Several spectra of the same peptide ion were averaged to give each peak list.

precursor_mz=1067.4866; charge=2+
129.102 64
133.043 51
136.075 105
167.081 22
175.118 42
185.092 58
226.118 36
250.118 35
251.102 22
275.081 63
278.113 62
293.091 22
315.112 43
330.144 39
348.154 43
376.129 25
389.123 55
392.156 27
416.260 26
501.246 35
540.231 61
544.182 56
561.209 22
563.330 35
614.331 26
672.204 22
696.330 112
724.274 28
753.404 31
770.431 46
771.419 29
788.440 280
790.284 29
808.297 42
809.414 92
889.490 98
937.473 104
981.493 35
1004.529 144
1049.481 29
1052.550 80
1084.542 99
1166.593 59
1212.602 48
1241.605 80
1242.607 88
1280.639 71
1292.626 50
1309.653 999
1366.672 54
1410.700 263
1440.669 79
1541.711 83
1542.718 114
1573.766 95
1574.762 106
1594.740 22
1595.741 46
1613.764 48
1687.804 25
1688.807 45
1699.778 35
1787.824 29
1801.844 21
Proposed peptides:
  ATC(+57.02)NNYTPQFQLRPSYSS (confidence 99%)
Molecular formula: C92H136N26O31S
Explained intensity: 64%
From protein: Keratinocyte proline-rich protein (KPRP, Q5T749)
Location: 199-216
Stretches of unproven order: A1-C3, P14-S18
Peak annotations: y11 (1309.653) | y12 (1410.700) | y6 (696.330) | y13 isotope (1574.762) | Imm-Y (136.075) | y8 (937.473) | y9 (1084.542) | y13 (1573.766) | y7 (809.414) | internal C(+57.02)N (275.081) | internal NY (278.113) | y5 (540.231) | internal PS (185.092) | b5-NH3 (544.182) | internal C(+57.02)NN (389.123) | Imm-C(cam) (133.043) | y11-NH3 (1292.626) | y10 (1212.602) | internal PQFQLR (770.431) | y14 isotope (1688.807) | b3-H2O (315.112) | internal PSY (348.154) | b7-NH3 (808.297) | internal PSY-H2O (330.144) | internal PQ (226.118) | internal PQFQ (501.246) | internal NY-CO (250.118) | b6 (724.274) | internal NNY (392.156) | internal PQFQL (614.331) | internal TC(+57.02)N (376.129) | y14 (1687.804) | b5 (561.209) | b13 (1594.740) | internal PS-H2O (167.081) | internal SY (251.102) | y15 (1801.844)

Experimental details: Sample organism: Homo sapiens. Fragmentation type: HCD.